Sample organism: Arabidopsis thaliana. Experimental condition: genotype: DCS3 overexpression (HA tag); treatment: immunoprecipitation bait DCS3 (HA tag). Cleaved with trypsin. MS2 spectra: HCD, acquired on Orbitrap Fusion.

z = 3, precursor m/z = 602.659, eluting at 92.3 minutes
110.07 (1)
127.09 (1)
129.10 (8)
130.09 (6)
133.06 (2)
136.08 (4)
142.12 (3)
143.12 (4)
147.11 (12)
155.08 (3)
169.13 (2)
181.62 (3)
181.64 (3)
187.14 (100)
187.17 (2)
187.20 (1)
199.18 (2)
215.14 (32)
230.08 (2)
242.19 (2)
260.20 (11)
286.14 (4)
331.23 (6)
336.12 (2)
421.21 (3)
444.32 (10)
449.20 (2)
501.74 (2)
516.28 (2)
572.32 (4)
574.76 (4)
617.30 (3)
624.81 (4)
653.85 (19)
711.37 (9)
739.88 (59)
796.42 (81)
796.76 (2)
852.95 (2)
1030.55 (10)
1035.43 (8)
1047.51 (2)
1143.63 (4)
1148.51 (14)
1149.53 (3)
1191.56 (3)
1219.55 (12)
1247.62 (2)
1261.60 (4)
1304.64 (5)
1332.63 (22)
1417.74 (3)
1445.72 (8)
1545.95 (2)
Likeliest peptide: TLIGDYLGEREDLALK
P(correct): 99%
Modifications: none
Share of listed intensity explained: 74%
Bond coverage: 11 of 15
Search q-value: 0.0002
Neutral mass: 1804.955 Da
Order taken from the database: T1-L2, G8-E11
What each peak is:
y1-H2O: 129.10
y1-NH3: 130.09
Imm-Y: 136.08
y1: 147.11
a2: 187.14
b2: 215.14
y2-H2O: 242.19
y2: 260.20
internal IGD: 286.14
y3: 331.23
internal GDY: 336.12
y4: 444.32
internal IGDY: 449.20
y10 2+: 572.32
y11 2+: 653.85
y12 2+: 711.37
y13 2+: 739.88
y14 2+: 796.42
y9: 1030.55
y10: 1143.63
b11: 1247.62